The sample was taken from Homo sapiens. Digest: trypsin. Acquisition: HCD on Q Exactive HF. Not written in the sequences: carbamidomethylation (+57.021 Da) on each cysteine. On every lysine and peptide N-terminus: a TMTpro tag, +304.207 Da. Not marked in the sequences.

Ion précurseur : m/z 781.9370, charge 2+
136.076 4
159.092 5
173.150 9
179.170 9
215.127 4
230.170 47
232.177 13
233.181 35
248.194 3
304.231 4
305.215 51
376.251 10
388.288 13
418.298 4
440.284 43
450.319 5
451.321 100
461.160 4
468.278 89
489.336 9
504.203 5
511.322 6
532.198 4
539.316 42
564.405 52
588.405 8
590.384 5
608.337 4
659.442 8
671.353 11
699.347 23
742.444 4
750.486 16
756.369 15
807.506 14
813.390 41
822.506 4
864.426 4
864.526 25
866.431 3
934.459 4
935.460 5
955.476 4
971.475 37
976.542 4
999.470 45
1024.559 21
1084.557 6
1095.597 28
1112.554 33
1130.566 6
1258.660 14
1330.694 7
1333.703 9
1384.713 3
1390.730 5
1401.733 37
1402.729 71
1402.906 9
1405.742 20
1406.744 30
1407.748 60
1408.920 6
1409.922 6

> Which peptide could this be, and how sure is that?
#1 YACGGWLK | 85%
#2 YACGGWIK | 15%

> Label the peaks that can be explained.
451.321  y1
468.278  b1
564.405  y2
305.215  cleaved tag
999.470  b6
440.284  a1
539.316  b2
813.390  b5
971.475  a6
1112.554  b7
1095.597  y7
864.526  y5
699.347  b3
1024.559  y6
750.486  y3
756.369  b4
807.506  y4
671.353  a3
511.322  a2
1084.557  a7
159.092  Imm-W
136.076  Imm-Y
461.160  CGGW internal

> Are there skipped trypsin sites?
The peptide contains none.

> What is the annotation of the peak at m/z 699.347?
m/z 699.347 is due to b3, that is, the first 3 residues (YAC), charge 1+.